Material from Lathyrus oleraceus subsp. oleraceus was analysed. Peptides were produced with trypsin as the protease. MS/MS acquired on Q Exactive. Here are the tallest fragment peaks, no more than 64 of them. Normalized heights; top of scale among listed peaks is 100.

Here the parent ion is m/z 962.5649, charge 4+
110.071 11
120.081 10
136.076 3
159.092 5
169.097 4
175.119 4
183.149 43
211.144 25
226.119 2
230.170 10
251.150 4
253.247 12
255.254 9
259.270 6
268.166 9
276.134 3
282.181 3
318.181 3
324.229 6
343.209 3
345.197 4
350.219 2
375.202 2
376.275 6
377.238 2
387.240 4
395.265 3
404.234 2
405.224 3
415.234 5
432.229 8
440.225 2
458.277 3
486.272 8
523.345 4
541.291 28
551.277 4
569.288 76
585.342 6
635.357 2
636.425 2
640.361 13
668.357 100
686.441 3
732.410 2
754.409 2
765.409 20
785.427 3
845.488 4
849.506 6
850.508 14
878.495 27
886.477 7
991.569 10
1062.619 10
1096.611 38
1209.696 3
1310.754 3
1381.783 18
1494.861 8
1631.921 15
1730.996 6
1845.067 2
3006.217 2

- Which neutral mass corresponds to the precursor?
  Computed: 3846.230 Da. Method: (m/z − 1.00728) × 4.

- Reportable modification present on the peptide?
  Yes, it has a TMT 6/10/11-plex tag on the N-terminus.

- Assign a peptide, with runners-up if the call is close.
  (tmt)-DSHVPILAPLPIGFAVFLVHLATIPITGTGINPAR (confidence 0.99)

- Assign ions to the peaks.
  y_1 = 175.119, y_3 = 343.209, y_8 = 785.427, y_9 = 886.477, y_11 = 1096.611, y_12 = 1209.696, y_13 = 1310.754, y_14 = 1381.783, y_15 = 1494.861, y_16 = 1631.921, y_17 = 1730.996, b_1 = 345.197, b_2 = 432.229, b_3 = 569.288, b_4 = 668.357, b_5 = 765.409, b_6 = 878.495, b_7 = 991.569, b_8 = 1062.619, y_4-NH3 = 440.225, b_3-H2O = 551.277, a_2 = 404.234, a_3 = 541.291, a_4 = 640.361, int(AP) = 169.097, int(PI-CO) = 183.149, int(PI) = 211.144, int(HL) = 251.150, int(PIG) = 268.166, int(GFA) = 276.134, int(LAP) = 282.181, int(IGF) = 318.181, int(PIL) = 324.229, int(LVH) = 350.219, int(GFAV) = 375.202, int(PILA) = 395.265, int(PIGF) = 415.234, int(PIGFA) = 486.272, int(PIGFAV) = 585.342, imm. H = 110.071, imm. F = 120.081, intact tag = 230.170

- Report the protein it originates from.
  Probable aquaporin PIP-type 7a (TRG-31, P25794, Pisum sativum), residues 208 to 242 (other genes whose proteins hold it: 3).

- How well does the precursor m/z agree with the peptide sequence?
  Error +4.6 ppm vs. calculated m/z 962.5604.